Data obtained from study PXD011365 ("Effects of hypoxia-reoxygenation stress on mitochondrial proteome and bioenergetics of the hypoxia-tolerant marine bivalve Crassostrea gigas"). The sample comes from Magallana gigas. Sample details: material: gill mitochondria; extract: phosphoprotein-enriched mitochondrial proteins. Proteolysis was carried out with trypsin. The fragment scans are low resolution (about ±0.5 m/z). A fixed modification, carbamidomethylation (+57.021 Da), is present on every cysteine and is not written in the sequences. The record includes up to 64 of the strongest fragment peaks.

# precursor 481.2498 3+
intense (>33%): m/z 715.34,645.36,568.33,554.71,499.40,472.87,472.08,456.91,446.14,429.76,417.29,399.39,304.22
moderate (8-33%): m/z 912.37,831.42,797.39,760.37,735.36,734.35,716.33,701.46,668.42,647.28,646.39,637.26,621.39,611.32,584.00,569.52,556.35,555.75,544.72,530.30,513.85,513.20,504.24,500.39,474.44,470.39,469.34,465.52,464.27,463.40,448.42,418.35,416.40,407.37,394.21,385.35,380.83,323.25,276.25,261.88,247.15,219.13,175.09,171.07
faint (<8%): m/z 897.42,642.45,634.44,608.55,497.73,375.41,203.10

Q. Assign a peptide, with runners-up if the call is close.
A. FKTAYGEDLIER [firm]

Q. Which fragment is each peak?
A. 417.29 y3, 456.91 b8^2, 645.36 y5, 304.22 y2, 399.39 b7^2, 530.30 y4, 513.20 b9^2 or y4-17, 418.35 y3+i, 416.40 y7^2, 584.00 y10^2, 611.32 b5, 797.39 b7, 912.37 b8, 276.25 b2, 175.09 y1, 831.42 y7, 646.39 y5+i, 668.42 b6, 323.25 y5^2, 634.44 b11^2, 497.73 y8^2

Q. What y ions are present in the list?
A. y1, y2, y3, y4, y5, y7, y8 and y10.

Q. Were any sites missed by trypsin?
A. 1 altogether: after K2.

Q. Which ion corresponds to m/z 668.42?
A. The ion at m/z 668.42 is b6, corresponding to the first 6 residues (FKTAYG), charge 1+.

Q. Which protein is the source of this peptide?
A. Annexin (CGI_10019493, K1RTF1), residues 301 to 312; the same sequence is also encoded elsewhere (other genes: 4).